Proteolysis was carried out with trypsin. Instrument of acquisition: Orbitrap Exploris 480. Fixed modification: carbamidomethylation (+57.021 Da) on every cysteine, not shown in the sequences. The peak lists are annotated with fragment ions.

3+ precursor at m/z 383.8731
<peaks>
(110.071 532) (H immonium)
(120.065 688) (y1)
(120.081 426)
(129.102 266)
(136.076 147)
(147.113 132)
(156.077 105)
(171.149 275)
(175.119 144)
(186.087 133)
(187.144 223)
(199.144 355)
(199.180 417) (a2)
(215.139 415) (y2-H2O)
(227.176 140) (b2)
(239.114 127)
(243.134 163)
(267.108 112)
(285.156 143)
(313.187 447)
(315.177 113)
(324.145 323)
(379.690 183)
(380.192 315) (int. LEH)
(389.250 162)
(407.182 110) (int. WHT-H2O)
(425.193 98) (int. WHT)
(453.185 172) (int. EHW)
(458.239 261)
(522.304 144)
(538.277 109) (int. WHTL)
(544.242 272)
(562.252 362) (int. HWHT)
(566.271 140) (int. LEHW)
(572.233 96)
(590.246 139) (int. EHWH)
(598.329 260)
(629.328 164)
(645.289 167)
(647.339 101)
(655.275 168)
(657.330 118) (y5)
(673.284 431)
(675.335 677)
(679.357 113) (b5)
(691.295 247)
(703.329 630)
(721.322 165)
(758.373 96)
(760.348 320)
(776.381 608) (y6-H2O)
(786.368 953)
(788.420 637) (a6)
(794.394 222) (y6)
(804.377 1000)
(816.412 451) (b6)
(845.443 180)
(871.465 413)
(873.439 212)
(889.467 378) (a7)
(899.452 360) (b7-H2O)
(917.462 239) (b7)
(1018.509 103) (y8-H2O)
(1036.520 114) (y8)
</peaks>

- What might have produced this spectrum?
  ILEHWHTLT 0.99

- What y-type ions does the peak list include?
  y1, y5, y6 and y8.

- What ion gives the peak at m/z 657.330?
  m/z: 657.330 | Ion: y5 | Description: the last 5 residues (WHTLT), charge 1+

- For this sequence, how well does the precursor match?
  The expected m/z is 383.8732, making the error -0.3 ppm.

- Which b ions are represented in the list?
  b2, b5, b6 and b7.